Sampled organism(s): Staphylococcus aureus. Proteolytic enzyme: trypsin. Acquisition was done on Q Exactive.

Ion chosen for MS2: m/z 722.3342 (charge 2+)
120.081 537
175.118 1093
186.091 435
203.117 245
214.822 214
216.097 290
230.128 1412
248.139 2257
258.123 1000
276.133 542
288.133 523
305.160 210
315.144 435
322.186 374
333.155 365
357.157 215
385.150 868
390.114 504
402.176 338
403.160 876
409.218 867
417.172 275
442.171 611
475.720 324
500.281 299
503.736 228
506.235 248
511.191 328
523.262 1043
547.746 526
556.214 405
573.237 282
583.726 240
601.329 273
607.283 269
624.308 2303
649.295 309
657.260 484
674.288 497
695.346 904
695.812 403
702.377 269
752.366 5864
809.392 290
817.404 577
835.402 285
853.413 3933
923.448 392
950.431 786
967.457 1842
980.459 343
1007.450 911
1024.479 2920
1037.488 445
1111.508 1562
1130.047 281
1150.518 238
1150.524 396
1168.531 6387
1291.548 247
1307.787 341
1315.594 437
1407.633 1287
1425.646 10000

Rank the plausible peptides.
QFGSGNTGATNSFR
Match probability: 99%

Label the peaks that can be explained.
F immonium = 120.081; y1 = 175.118; int NT = 216.097; a2 = 248.139; b2-H2O = 258.123; b2 = 276.133; a3 = 305.160; b3-H2O = 315.144; y2 = 322.186; b3 = 333.155; b4-H2O = 402.176; b4-NH3 = 403.160; y3 = 409.218; y9-NH3^2 = 475.720; y10-H2O^2 = 503.736; y4-NH3 = 506.235; y4 = 523.262; y11-NH3^2 = 547.746; b6-H2O = 573.237; y5-NH3 = 607.283; y5 = 624.308; y13-H2O^2 = 649.295; b7-H2O = 674.288; y6 = 695.346; y7 = 752.366; y8-H2O = 835.402; y8 = 853.413; y9-NH3 = 950.431; y9 = 967.457; y10-NH3 = 1007.450; y10 = 1024.479; y11 = 1111.508; y12-H2O = 1150.524; y12 = 1168.531; y13 = 1315.594

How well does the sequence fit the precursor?
Calculated m/z: 722.3342; error: 0.0 ppm.

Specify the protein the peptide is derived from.
Glycerol-3-phosphate acyltransferase (plsY, P67163), residues 33 to 46.

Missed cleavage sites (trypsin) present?
Missed sites: 0.